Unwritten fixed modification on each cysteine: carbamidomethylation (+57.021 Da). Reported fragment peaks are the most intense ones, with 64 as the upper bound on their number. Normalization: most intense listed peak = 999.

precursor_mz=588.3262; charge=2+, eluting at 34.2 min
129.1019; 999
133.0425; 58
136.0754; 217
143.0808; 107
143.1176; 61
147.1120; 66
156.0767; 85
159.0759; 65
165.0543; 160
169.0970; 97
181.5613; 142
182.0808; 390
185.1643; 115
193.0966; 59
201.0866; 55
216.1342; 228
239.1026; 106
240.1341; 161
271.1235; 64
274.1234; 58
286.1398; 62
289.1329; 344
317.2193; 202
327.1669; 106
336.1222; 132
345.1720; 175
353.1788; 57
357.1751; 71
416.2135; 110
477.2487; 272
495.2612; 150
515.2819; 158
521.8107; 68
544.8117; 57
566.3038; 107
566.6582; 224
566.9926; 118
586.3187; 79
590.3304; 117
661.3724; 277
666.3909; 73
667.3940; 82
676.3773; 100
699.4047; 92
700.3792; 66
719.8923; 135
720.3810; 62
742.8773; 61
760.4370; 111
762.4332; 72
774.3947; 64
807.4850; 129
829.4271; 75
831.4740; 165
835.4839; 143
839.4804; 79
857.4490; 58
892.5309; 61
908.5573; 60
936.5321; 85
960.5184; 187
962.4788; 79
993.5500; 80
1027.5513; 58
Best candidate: SKEAVAICKGL
Confidence: almost certain, 99%
Mods: only the fixed ones
Elemental formula: C50H90N14O16S
Calculated mass: 1174.6380 Da
Mass error: -0.1 ppm
Explained intensity: 27%
Backbone bonds with an ion: 8 of 10
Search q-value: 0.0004
Species: Homo sapiens
Measured neutral mass: 1174.638 Da
Stretches of unproven order: K9-L11
Peak identities:
133.0425 → Imm-C(cam)
216.1342 → b2
317.2193 → y3
327.1669 → b3-H2O
416.2135 → b4
477.2487 → y4
515.2819 → b5
544.8117 → y10 2+
586.3187 → b6
590.3304 → y5
661.3724 → y6
699.4047 → b7
760.4370 → y7
831.4740 → y8
960.5184 → y9

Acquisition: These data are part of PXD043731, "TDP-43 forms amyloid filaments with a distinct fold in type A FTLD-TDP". Sample: Homo sapiens. Digested with chymotrypsin. MS instrument: Orbitrap Eclipse | fragmentation: HCD.